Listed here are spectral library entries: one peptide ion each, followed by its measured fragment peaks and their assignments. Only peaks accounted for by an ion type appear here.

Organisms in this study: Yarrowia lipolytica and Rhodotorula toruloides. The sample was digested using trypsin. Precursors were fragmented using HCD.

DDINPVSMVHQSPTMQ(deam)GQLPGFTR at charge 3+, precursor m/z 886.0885
228.133 18.5 int(IN)
231.060 25.3 b2
344.145 24.7 b3
458.186 19.5 b4
555.242 12.3 b5
560.279 11.2 y5-NH3
577.308 100.0 y5
690.387 20.5 y6
843.403 14.0 y15 2+
843.899 19.9 y15 2+ isotope
875.472 48.1 y8
1001.975 20.2 y18 2+
1002.476 34.5 y18 2+ isotope
1004.513 19.7 y9
1091.531 19.3 y20-NH3 2+
1100.038 80.9 y20 2+
1148.560 11.4 y21-NH3 2+
1157.060 29.3 y21 2+
1333.653 31.5 y12
1420.689 25.3 y13
1548.736 9.0 y14
1549.744 10.2 y14 isotope
Conf.: near certain

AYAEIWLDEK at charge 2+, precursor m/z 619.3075
129.101 19.9 y1-H2O
136.075 43.2 immonium Y
147.112 13.3 y1
159.091 9.1 immonium W
201.086 8.9 int(AE)
207.112 75.9 a2
235.106 36.2 b2
276.155 10.3 y2
306.144 10.8 b3
391.181 13.2 y3
435.186 10.1 b4
504.265 11.7 y4
690.344 36.2 y5
803.428 29.5 y6
932.469 38.1 y7
1003.505 100.0 y8
Conf.: near certain

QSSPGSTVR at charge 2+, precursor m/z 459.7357
155.081 3.2 int(PG)
175.119 11.4 y1
188.102 6.9 a2
198.087 17.8 b2-H2O
199.071 5.8 b2-NH3
216.098 13.1 b2
224.102 3.9 int(SPG-H2O)
242.113 3.4 int(SPG)
274.187 4.7 y2
285.119 10.2 b3-H2O
299.669 8.1 y6-H2O 2+
303.130 4.0 b3
308.674 86.5 y6 2+
343.184 9.5 y7-H2O 2+
352.190 7.3 y7 2+
375.236 9.3 y3
450.730 100.0 prec-H2O 2+
462.267 13.3 y4
519.288 46.4 y5
599.313 2.7 y6-NH3
616.341 87.7 y6
685.360 3.4 y7-H2O
703.372 47.9 y7
772.390 3.4 y8-H2O
790.405 19.2 y8
Conf.: near certain

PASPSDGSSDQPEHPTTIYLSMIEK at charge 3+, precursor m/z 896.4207
110.070 4.9 immonium H
141.101 10.3 a2
147.112 5.3 y1
169.095 23.3 b2
256.127 35.1 b3
258.145 4.5 y2-H2O
276.156 5.1 y2
555.240 7.6 b6
648.349 6.8 y11 2+
696.784 6.7 b14 2+
811.377 33.6 y22 3+
829.923 10.7 y14 2+
840.387 37.5 y23 3+
883.468 7.2 y7
884.941 9.9 y15-H2O 2+
885.441 12.1 y15-NH3 2+
890.413 30.1 prec-H2O 3+
893.951 12.0 y15 2+
901.350 7.7 b10
951.464 6.5 y16 2+
984.421 5.5 b19 2+
994.985 10.5 y17 2+
1067.008 28.7 y19 2+
1124.508 11.3 y20 2+
1168.034 26.7 y21 2+
1216.562 100.0 y22 2+
1260.075 43.1 y23 2+
Conf.: near certain

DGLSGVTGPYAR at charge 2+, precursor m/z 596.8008
175.119 16.4 y1
258.145 12.5 a3
286.140 17.4 b3
355.161 7.2 b4-H2O
373.172 9.8 b4
412.182 7.5 b5-H2O
430.192 7.3 b5
501.265 8.6 a6
506.274 13.4 y4
529.262 8.0 b6
563.294 38.8 y5
664.342 100.0 y6
763.410 16.8 y7
820.431 59.5 y8
907.462 97.4 y9
Conf.: near certain